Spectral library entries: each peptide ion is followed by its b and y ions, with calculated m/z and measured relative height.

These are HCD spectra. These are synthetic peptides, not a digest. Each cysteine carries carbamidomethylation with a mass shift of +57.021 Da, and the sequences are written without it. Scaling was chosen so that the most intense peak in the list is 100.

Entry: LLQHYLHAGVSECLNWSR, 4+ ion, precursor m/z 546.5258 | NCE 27
175.119 5 y1
224.619 3 y3++
227.175 4 b2
262.151 18 y2
281.640 4 y4++
338.182 3 y5++
355.234 3 b3
418.198 3 y6++
448.230 52 y3
450.238 5 b12+++
453.253 4 b7++
488.772 4 b8++
492.293 2 b4
517.283 7 b9++
562.273 100 y4
566.817 23 b10++
610.333 23 b11++
655.356 3 b5
670.328 1 b17+++
674.854 51 b12++
675.357 65 y5
754.869 50 b13++
768.440 4 b6
811.411 6 b14++
835.388 6 y6
846.402 1 y14++
868.433 7 b15++
905.499 3 b7
976.536 3 b8
1033.558 1 b9
1132.626 4 b10
1348.701 1 b12

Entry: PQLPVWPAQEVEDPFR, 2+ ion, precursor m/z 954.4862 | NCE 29
175.119 5 y1
226.119 100 b2
339.203 78 b3
419.240 51 y3
436.255 5 b4
534.267 6 y4
535.324 12 b5
594.288 3 y10++
663.310 4 y5
687.328 13 y11++
721.403 21 b6
762.378 4 y6
785.388 18 y13++
841.930 15 y14++
891.421 3 y7
1019.479 3 y8
1090.516 4 y9
1187.569 82 y10
1245.663 2 b11
1373.648 23 y11
1472.717 5 y12
1489.732 2 b13
1569.770 69 y13
1682.854 8 y14

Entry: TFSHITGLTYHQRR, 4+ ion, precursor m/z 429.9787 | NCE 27
175.119 7 y1
249.123 4 b2
298.672 1 y4++
344.177 1 b6++
380.204 5 y5++
430.728 16 y6++
461.253 58 y11+++
473.214 8 b4
487.270 4 y7++
490.264 79 y12+++
515.781 47 y8++
539.287 55 y13+++
566.305 100 y9++
586.298 3 b5
622.847 91 y10++
691.376 9 y11++
734.892 3 y12++

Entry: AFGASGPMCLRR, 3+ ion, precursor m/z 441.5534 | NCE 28
175.119 3 y1
219.113 6 b2
276.134 4 b3
416.718 1 y6++
445.228 3 y7++
488.744 13 y8++
524.263 9 y9++
552.774 100 y10++
626.308 7 y11++

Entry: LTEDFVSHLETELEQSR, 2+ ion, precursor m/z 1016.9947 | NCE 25
175.119 8 y1
215.139 5 b2
262.151 10 y2
344.182 2 b3
390.210 22 y3
459.209 14 b4
519.252 16 y4
606.277 21 b5
621.310 7 y10++
632.336 23 y5
664.826 16 y11++
705.345 20 b6
714.360 8 y12++
761.379 11 y6
787.894 43 y13++
792.377 9 b7
845.408 29 y14++
862.427 34 y7
886.423 1 b15++
909.929 26 y15++
929.436 25 b8
960.453 14 y16++
991.469 60 y8
1042.520 34 b9
1104.553 49 y9
1171.563 20 b10
1241.612 43 y10
1272.611 6 b11
1328.644 100 y11
1401.653 9 b12
1427.713 19 y12
1514.737 4 b13
1574.781 5 y13
1643.780 9 b14
1689.808 2 y14
1771.839 3 b15
1818.850 2 y15
1858.870 1 b16

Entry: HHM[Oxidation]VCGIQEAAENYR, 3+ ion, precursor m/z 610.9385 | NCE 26
175.119 2 y1
261.118 1 b4++
275.125 5 b2
326.656 4 y5++
338.182 5 y2
341.133 6 b5++
362.175 4 y6++
369.644 36 b6++
422.160 2 b3
426.186 36 b7++
426.696 15 y7++
452.225 16 y3
490.215 56 b8++
490.725 27 y8++
521.229 11 b4
554.737 64 b9++
581.268 37 y4
590.255 34 b10++
625.774 6 b11++
652.305 74 y5
681.260 14 b5
690.295 2 b12++
723.342 72 y6
738.281 48 b6
851.365 68 b7
852.385 100 y7
979.424 11 b8
980.443 57 y8
1108.466 2 b9
1150.549 2 y10

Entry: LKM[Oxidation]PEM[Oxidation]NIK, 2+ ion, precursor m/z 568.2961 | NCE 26
147.113 8 y1
242.186 67 b2
260.197 1 y2
374.240 1 y3
389.222 33 b3
438.701 3 b7++
447.707 19 y7++
495.243 2 b8++
511.754 27 y8++
521.275 3 y4
615.317 1 b5
650.318 2 y5
747.371 100 y6
762.352 1 b6
876.395 7 b7
894.406 74 y7
989.479 5 b8